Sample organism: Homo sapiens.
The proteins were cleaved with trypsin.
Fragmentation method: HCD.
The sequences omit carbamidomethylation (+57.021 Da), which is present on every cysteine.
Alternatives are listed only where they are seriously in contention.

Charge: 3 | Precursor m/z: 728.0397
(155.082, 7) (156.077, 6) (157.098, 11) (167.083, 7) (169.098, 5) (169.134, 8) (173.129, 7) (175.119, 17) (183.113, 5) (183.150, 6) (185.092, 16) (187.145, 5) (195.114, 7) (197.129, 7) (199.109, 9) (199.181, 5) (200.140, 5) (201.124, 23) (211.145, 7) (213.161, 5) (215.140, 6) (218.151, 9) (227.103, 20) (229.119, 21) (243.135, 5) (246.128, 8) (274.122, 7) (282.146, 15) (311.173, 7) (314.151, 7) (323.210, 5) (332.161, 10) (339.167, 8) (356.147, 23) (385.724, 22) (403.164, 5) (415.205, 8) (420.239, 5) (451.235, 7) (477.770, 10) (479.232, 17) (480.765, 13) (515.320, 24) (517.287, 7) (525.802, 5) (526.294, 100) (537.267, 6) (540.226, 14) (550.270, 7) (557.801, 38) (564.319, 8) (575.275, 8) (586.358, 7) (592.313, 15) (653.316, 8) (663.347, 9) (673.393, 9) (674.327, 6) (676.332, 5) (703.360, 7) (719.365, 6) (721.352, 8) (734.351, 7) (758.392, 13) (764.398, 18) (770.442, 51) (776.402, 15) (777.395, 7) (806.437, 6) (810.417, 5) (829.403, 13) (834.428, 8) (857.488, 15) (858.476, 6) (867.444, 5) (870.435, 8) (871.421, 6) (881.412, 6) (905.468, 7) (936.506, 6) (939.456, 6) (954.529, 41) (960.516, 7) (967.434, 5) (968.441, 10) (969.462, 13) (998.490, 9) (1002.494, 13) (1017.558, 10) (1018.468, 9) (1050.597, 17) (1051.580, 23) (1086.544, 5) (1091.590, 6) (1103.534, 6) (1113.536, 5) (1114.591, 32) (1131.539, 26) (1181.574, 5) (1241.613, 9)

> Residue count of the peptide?
Its length is 21 residues.

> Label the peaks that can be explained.
526.294 -> y11++ | 770.442 -> y8 | 954.529 -> y10 | 1131.539 -> b10 | 515.320 -> y5 | 356.147 -> int(PEE) | 1051.580 -> y11 | 201.124 -> y2-NH3 | 385.724 -> y8++ | 479.232 -> int(PSFF) | 282.146 -> int(PSP) | 592.313 -> b5 | 776.402 -> b7 | 1002.494 -> b9 | 758.392 -> b7-H2O | 477.770 -> y10++ | 332.161 -> int(PSF) | 218.151 -> y2 | 673.393 -> y7 | 564.319 -> a5 | 517.287 -> y11-H2O++ | 586.358 -> y6 | 211.145 -> b2 | 314.151 -> int(PSF-H2O) | 537.267 -> int(PPSPSA) | 183.150 -> a2 | 420.239 -> y9-H2O++ | 200.140 -> y2-H2O | 1113.536 -> b10-H2O

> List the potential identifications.
1) IPSFFPSPEEPPSPSAPSIAK (confidence 99%)

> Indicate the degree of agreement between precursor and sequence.
Theory gives m/z 728.0404; the error is then -1.0 ppm.

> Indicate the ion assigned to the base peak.
m/z 526.294 = y11++; the last 11 residues (PPSPSAPSIAK), charge 2+.